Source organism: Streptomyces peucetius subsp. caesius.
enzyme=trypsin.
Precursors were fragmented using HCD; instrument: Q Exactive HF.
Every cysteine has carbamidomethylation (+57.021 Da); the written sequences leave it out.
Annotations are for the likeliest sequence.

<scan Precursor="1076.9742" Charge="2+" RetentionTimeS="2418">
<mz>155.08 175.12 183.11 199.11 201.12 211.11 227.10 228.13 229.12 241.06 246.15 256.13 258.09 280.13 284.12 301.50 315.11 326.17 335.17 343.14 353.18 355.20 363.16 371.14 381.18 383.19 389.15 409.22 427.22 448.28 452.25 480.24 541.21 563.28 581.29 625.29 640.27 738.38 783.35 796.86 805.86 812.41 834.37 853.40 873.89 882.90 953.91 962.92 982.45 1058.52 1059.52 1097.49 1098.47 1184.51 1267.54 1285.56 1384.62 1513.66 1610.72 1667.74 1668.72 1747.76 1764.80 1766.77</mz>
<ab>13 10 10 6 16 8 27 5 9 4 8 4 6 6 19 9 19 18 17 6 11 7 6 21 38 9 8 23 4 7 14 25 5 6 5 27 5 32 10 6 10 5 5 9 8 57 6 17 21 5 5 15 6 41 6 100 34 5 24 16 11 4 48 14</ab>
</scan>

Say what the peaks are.
- 155.08: int(PG)
- 175.12: y1
- 199.11: int(PE-CO)
- 201.12: a2
- 211.11: b2-H2O
- 227.10: int(PE)
- 229.12: b2
- 246.15: y2
- 258.09: int(CP)
- 284.12: int(GPE)
- 315.11: int(CPG)
- 326.17: int(PEV)
- 371.14: b3-H2O
- 381.18: int(PGPE)
- 383.19: int(GPEV)
- 389.15: b3
- 409.22: y3
- 427.22: int(PEVT)
- 480.24: int(PGPEV)
- 581.29: int(PGPEVT)
- 625.29: y5
- 640.27: b6
- 738.38: y6
- 796.86: y14-H2O²⁺
- 805.86: y14²⁺
- 834.37: y15²⁺
- 853.40: y7
- 873.89: y16-H2O²⁺
- 882.90: y16²⁺
- 953.91: y17-H2O²⁺
- 962.92: y17²⁺
- 982.45: y8
- 1184.51: y10
- 1267.54: y11-H2O
- 1285.56: y11
- 1384.62: y12
- 1513.66: y13
- 1610.72: y14
- 1667.74: y15
- 1747.76: y16-NH3
- 1764.80: y16

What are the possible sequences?
EVCPGPEVTSDEDISEYAR (99%)

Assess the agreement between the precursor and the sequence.
Calculated m/z: 1076.9706; error: +3.3 ppm.

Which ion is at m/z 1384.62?
The signal at m/z 1384.62 corresponds to y12, namely the last 12 residues (VTSDEDISEYAR), charge 1+.